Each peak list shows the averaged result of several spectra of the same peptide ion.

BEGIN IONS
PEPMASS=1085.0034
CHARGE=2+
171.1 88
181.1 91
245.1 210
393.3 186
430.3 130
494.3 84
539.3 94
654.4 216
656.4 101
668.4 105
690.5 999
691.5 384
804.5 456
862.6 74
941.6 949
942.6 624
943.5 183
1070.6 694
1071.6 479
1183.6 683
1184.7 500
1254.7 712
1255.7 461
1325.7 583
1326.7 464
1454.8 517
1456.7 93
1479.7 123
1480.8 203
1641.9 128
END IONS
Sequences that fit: {"GIDENWEAALEHNPEAFAR": 0.99}
Modifications: none | Calculated monoisotopic mass: 2167.9923 Da | Explained intensity: 86% | Backbone bonds with an ion: 10 of 18
Annotation: 690.5: y6+, 941.6: y8+, 1254.7: y11+, 1070.6: y9+, 1183.6: y10+, 942.6: y8+ isotope, 1325.7: y12+, 1454.8: y13+, 1184.7: y10+ isotope, 1071.6: y9+ isotope, 1326.7: y12+ isotope, 1255.7: y11+ isotope, 804.5: y7+, 691.5: y6+ isotope, 654.4: y12-H2O++, 393.3: y3+, 1479.7: b13+, 171.1: b2+

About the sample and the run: Sample from Zea mays. Fragmentation = HCD. Expect fragment mass errors of up to 0.5 m/z.